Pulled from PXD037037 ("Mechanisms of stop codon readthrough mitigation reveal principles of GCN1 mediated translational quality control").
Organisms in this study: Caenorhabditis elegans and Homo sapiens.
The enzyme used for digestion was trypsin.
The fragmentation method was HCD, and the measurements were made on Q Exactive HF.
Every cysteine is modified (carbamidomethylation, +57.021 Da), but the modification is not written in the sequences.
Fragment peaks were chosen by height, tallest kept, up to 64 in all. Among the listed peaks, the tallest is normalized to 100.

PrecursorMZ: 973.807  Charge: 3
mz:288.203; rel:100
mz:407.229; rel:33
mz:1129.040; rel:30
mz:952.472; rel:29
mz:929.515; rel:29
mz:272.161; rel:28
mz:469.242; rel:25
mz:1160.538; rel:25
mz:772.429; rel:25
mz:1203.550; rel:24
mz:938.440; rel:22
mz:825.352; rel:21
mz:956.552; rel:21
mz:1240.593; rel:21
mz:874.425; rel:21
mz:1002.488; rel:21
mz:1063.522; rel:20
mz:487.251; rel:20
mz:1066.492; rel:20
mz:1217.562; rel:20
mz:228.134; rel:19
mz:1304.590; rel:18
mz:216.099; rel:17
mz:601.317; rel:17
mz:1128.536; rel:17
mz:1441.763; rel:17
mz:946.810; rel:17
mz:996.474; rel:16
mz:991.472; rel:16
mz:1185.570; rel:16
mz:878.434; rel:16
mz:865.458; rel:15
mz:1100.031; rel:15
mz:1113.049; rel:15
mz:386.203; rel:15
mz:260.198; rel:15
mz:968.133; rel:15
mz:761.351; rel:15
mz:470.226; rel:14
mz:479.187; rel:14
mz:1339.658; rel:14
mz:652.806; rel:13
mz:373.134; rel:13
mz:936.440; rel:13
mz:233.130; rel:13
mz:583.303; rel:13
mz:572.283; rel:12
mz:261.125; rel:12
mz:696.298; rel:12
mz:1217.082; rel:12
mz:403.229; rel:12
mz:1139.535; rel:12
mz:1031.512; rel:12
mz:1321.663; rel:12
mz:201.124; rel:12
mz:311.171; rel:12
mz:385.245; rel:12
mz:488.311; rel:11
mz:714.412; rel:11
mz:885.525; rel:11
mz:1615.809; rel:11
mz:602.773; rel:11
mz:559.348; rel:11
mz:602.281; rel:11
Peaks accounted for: 260.198 (y2 +LK) | 407.229 (y3 +M[+15.9949]) | 696.298 (y5 +CE) | 825.352 (y6 +E) | 938.440 (y7 +I) | 1066.492 (y8 +Q) | 1203.550 (y9 +H) | 602.281 (y9++) | 1304.590 (y10 +T) | 652.806 (y10++) | 1160.538 (y20++) | 1217.082 (y21++ +I) | 272.161 (b3 +SAL) | 386.203 (b4 +N) | 487.251 (b5 +T) | 865.458 (b9) | 952.472 (b10 +S) | 1339.658 (b14) | 1615.809 (b16 +YI) | 991.472 (b19++ +THQ) | 761.351 (y6-CH4SO) | 1002.488 (y8-CH4SO) | 1240.593 (y10-CH4SO) | 1128.536 (y20-CH4SO++) | 469.242 (b5-H2O) | 470.226 (b5-NH3) | 583.303 (b6-NH3) | 1063.522 (b11-NH3) | 1321.663 (b14-H2O) | 968.133 (parent-NH3+++) | 216.099 (internal-NT) | 228.134 (internal-LN) | 233.130 (internal-M[+15.9949]L-CO) | 261.125 (internal-M[+15.9949]L) | 1129.040 (y20-CH4SO++ iso1)
Candidates:
  SALNTIGHASQTTGYITHQIECEM[+15.9949]LK (near certain, 98%)
Monoisotopic mass: 2918.3902 Da | Matched intensity: 55% | Bond coverage: 15 of 25 | Source protein: Putative steroid dehydrogenase 1 (stdh-1, Q17703) | Protein positions: 258-283 | Organism: Caenorhabditis elegans | Observed mass: 2918.399 Da | Order not shown by the fragments: S1-L3, G7-A9, Q11-G14, Y15-I16, C22-E23, L25-K26